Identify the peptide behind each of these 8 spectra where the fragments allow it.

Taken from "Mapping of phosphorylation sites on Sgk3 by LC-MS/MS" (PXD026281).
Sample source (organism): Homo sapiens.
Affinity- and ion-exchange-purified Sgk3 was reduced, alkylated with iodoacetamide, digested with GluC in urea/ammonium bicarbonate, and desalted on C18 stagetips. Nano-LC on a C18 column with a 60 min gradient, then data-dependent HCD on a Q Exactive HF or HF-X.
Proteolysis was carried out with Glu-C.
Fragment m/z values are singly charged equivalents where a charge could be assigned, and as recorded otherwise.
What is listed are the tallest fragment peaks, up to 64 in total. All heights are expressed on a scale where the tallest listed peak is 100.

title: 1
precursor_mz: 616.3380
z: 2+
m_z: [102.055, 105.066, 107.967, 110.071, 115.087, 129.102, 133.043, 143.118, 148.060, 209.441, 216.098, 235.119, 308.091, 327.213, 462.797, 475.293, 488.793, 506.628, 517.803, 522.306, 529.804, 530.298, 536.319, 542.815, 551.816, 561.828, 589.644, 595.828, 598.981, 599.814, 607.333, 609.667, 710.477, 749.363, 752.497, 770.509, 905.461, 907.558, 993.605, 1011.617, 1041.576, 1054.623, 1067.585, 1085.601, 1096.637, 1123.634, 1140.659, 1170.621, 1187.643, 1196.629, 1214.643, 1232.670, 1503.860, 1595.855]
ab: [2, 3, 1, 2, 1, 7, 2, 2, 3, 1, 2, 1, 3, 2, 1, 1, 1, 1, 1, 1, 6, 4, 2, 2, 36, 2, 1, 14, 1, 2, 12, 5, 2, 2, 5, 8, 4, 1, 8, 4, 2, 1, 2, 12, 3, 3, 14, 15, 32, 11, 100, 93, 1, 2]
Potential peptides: {"AVRRLRTAC(cam)E": "90%"}
Modifications: carbamidomethylation on C9 | Error: -0.1 ppm | Explained intensity: 9% | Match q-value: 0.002
What each peak is: 102.055 (imm(E)), 133.043 (imm(C(cam))), 143.118 (a2), 148.060 (y1), 308.091 (y2), 327.213 (b3), 462.797 (b8++), 542.815 (b9++), 607.333 (prec-H2O++), 749.363 (y6), 752.497 (b6), 905.461 (y7), 907.558 (b8-NH3), 1067.585 (b9-NH3)

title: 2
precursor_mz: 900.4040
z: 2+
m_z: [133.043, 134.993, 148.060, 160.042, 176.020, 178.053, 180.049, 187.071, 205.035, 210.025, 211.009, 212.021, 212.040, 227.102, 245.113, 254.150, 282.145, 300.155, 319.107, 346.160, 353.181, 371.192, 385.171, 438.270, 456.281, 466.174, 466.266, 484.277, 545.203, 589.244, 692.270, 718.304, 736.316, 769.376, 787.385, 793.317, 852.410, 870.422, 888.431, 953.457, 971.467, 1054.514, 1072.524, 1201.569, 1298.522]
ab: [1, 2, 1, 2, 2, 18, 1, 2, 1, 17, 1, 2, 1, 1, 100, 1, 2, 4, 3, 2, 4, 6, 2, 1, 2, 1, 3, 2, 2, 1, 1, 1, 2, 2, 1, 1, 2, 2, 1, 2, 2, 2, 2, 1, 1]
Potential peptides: {"EGIAISDTTTTFC(cam)GTPE": "99%"}
Modifications: carbamidomethylation on C13 | Error: +0.2 ppm | Explained intensity: 71% | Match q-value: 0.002
What each peak is: 133.043 (imm(C(cam))), 148.060 (y1), 187.071 (b2), 227.102 (y2-H2O), 245.113 (y2), 282.145 (b3-H2O), 300.155 (b3), 319.107 (C(cam)GT internal), 346.160 (y3), 353.181 (b4-H2O), 371.192 (b4), 385.171 (y4-H2O), 456.281 (a5), 466.174 (TFC(cam)G internal), 466.266 (b5-H2O), 484.277 (b5), 545.203 (y5-H2O), 692.270 (y6-H2O), 769.376 (b8-H2O), 787.385 (b8), 793.317 (y7-H2O), 870.422 (b9-H2O), 888.431 (b9), 971.467 (b10-H2O), 1072.524 (b11-H2O), 1298.522 (y12-H2O)

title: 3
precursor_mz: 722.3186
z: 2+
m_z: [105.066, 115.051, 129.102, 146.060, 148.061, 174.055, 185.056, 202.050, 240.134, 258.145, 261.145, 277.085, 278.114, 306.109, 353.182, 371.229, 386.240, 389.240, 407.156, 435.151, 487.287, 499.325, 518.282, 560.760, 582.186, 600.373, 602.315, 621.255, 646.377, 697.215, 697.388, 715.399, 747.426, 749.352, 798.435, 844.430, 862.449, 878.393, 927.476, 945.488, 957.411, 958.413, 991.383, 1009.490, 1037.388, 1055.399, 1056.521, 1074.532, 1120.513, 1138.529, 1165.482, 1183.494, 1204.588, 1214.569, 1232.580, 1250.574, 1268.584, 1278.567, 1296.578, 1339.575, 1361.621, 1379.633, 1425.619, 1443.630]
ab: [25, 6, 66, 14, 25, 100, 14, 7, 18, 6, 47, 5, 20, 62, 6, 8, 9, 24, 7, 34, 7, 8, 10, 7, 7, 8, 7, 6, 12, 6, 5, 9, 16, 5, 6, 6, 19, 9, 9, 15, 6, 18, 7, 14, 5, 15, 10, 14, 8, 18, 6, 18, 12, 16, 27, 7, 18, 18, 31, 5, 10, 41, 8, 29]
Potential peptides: {"SW(diox)EM(ox)DTKEKLE": "90%"}
Modifications: dioxidation on W2 and oxidation on M4 | Error: -0.6 ppm | Explained intensity: 58% | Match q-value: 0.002
What each peak is: 148.061 (y1), 240.134 (KE-H2O internal), 258.145 (KE internal), 261.145 (y2), 277.085 (EM(ox) internal), 278.114 (a2), 306.109 (b2), 371.229 (y3-H2O), 386.240 (KEK internal), 389.240 (y3), 407.156 (a3), 435.151 (b3), 487.287 (TKEK internal), 499.325 (KEKL internal), 518.282 (y4), 560.760 (y9-H2O++), 582.186 (b4), 646.377 (y5), 697.215 (b5), 747.426 (y6), 862.449 (y7), 945.488 (y8-CH4SO), 1009.490 (y8), 1037.388 (b8-H2O), 1055.399 (b8), 1074.532 (y9-CH4SO), 1120.513 (y9-H2O), 1138.529 (y9), 1165.482 (b9-H2O), 1183.494 (b9), 1232.580 (b10-CH4SO), 1268.584 (a10), 1278.567 (b10-H2O), 1296.578 (b10), 1339.575 (y10-NH3), 1443.630 (prec)

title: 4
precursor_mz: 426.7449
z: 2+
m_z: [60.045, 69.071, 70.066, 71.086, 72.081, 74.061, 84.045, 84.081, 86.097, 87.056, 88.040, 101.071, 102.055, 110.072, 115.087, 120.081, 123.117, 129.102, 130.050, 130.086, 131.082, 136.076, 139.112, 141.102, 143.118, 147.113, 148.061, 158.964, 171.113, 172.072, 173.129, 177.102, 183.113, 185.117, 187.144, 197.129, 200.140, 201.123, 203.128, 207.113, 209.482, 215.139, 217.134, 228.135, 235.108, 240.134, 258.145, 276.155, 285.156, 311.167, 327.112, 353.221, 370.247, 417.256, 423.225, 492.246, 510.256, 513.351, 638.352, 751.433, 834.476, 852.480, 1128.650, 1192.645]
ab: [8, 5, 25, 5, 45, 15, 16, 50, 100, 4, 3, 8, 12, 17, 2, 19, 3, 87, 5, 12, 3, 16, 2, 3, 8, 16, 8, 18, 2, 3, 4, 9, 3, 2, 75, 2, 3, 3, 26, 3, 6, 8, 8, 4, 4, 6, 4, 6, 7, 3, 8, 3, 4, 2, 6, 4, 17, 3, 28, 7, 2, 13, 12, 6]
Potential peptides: {"TLKSFEK": "90%"}
Modifications: none | Error: -0.0 ppm | Explained intensity: 62%
What each peak is: 60.045 (imm(S)), 74.061 (a1), 84.045 (imm(E-H2O)), 84.081 (imm(K-NH3)), 86.097 (imm(L/I)), 102.055 (imm(E)), 120.081 (imm(F)), 129.102 (y1-H2O), 130.086 (y1-NH3), 147.113 (y1), 187.144 (a2), 197.129 (b2-H2O), 215.139 (b2), 258.145 (y2-H2O), 276.155 (y2), 311.167 (y5-NH3++), 423.225 (y3), 492.246 (y4-H2O), 510.256 (y4), 638.352 (y5), 751.433 (y6), 852.480 (prec)

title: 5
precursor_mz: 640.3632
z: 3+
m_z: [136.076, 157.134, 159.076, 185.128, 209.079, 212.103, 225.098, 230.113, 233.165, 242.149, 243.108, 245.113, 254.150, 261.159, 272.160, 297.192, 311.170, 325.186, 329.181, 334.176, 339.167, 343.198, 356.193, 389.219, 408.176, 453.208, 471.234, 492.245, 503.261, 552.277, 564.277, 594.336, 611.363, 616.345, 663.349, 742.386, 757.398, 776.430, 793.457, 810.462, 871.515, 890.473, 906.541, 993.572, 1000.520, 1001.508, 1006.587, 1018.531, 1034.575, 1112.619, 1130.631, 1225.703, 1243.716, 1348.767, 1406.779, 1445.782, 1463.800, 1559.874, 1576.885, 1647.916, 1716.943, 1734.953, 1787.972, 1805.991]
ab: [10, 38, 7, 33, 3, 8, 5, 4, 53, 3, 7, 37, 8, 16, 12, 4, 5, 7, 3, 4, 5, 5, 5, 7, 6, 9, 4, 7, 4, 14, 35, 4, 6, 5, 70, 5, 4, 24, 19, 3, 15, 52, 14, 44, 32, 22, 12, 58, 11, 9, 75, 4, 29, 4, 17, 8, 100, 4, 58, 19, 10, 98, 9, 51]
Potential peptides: {"IASALGYLHSIKIVYRD": "99%"}
Modifications: none | Error: +0.1 ppm | Explained intensity: 60% | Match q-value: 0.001
What each peak is: 136.076 (imm(Y)), 157.134 (a2), 159.076 (AS internal), 185.128 (b2), 212.103 (ASA-H2O internal), 225.098 (HS internal), 230.113 (ASA internal), 242.149 (ALG internal), 254.150 (b3-H2O), 272.160 (b3), 325.186 (b4-H2O), 329.181 (SALG internal), 334.176 (LGY internal), 343.198 (b4), 453.208 (y3), 471.234 (GYLH internal), 552.277 (y4), 776.430 (y6-NH3), 793.457 (y6), 906.541 (y7), 993.572 (y8), 1112.619 (y9-H2O), 1130.631 (y9), 1225.703 (y10-H2O), 1243.716 (y10), 1406.779 (y11), 1445.782 (y12-H2O), 1463.800 (y12), 1576.885 (y13), 1647.916 (y14), 1716.943 (y15-H2O), 1734.953 (y15), 1787.972 (y16-H2O), 1805.991 (y16)

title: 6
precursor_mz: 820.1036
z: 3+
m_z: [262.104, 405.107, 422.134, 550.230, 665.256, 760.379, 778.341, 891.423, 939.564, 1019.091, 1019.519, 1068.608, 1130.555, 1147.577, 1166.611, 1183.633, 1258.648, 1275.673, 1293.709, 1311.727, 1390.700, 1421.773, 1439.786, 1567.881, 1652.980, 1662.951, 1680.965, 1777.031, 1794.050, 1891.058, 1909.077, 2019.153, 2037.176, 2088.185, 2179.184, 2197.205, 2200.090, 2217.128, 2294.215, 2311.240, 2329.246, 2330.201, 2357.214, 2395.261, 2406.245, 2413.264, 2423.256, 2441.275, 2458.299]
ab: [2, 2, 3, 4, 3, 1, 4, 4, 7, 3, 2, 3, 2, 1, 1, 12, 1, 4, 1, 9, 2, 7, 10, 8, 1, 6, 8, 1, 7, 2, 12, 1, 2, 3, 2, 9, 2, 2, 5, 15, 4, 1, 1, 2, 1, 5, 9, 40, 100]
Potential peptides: {"KLQGK(me3)INDEDKQKILDKC(cam)NE": "70%", "K(me3)LQGKINDEDKQKILDKC(cam)NE": "10%"}
The fragments leave the site open.
What each peak is (first sequence): 262.104 (y2), 405.107 (y3-NH3), 422.134 (y3), 550.230 (y4), 665.256 (y5), 760.379 (y12++), 778.341 (y6), 891.423 (y7), 939.564 (b8), 1019.091 (b17++), 1019.519 (y8), 1068.608 (b9), 1130.555 (y9-NH3), 1147.577 (y9), 1166.611 (b10-NH3), 1183.633 (b10), 1258.648 (y10-NH3), 1275.673 (y10), 1293.709 (b11-H2O), 1311.727 (b11), 1390.700 (y11), 1421.773 (b12-H2O), 1439.786 (b12), 1567.881 (b13), 1652.980 (a14), 1662.951 (b14-H2O), 1680.965 (b14), 1777.031 (b15-NH3), 1794.050 (b15), 1891.058 (b16-H2O), 1909.077 (b16), 2019.153 (b17-H2O), 2037.176 (b17), 2179.184 (b18-H2O), 2197.205 (b18), 2200.090 (y18-NH3), 2217.128 (y18), 2294.215 (b19-NH3), 2311.240 (b19), 2330.201 (y19), 2458.299 (prec)

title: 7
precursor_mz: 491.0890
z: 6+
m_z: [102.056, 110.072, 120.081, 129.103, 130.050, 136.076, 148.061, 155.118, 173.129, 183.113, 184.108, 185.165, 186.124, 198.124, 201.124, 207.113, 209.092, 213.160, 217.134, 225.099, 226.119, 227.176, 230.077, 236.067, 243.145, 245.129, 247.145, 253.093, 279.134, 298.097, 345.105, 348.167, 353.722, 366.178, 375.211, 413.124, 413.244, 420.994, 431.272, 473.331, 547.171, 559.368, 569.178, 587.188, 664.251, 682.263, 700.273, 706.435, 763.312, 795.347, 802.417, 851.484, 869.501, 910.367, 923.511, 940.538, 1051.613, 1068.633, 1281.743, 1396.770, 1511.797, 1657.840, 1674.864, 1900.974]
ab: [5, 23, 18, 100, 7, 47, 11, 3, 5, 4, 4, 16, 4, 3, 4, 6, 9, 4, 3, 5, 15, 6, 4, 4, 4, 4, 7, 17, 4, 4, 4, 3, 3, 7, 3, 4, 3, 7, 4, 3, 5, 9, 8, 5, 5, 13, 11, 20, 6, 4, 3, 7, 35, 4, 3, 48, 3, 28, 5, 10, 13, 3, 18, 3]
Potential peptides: {"VLDHC(cam)SSILNKYDDNVKAYFKRGKA": "90%"}
Modifications: carbamidomethylation on C5 | Error: -0.4 ppm | Explained intensity: 56% | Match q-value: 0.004
What each peak is: 110.072 (imm(H)), 120.081 (imm(F)), 136.076 (imm(Y)), 185.165 (a2), 186.124 (GK internal), 201.124 (y2-NH3), 213.160 (b2), 225.099 (DH-CO internal), 227.176 (IL internal), 230.077 (DN internal), 243.145 (NK internal), 253.093 (DH internal), 298.097 (HC(cam) internal), 345.105 (DDN internal), 353.722 (y6++), 366.178 (LDH internal), 413.124 (DHC(cam) internal), 431.272 (y4), 559.368 (y5), 706.435 (y6), 869.501 (y7), 923.511 (y8-NH3), 940.538 (y8), 1051.613 (y9-NH3), 1068.633 (y9), 1281.743 (y11), 1396.770 (y12), 1511.797 (y13), 1657.840 (y14-NH3), 1674.864 (y14)

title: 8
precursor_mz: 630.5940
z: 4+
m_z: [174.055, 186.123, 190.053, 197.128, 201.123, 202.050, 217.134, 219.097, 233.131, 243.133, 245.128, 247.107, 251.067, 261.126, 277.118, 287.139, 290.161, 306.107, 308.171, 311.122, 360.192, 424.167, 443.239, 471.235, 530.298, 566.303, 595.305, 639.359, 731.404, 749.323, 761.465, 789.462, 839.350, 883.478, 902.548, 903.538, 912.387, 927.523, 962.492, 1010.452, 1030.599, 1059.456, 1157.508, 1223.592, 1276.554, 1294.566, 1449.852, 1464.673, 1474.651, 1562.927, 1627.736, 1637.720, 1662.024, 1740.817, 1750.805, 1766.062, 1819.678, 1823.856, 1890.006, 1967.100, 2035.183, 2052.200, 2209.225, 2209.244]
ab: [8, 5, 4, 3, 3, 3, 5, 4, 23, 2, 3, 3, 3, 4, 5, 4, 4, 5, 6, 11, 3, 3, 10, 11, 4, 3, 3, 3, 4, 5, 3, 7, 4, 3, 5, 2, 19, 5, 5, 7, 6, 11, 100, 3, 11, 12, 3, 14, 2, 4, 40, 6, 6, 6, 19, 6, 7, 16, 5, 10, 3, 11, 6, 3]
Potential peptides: {"GKYKQALLQYKKIVSW(diox)LEYE": "35%"}
What each peak is: 186.123 (b2), 311.122 (y2), 761.465 (a7), 789.462 (b7), 902.548 (b8), 1030.599 (b9), 1449.852 (b12), 1562.927 (b13), 1662.024 (b14), 1967.100 (b16), 2209.244 (b18)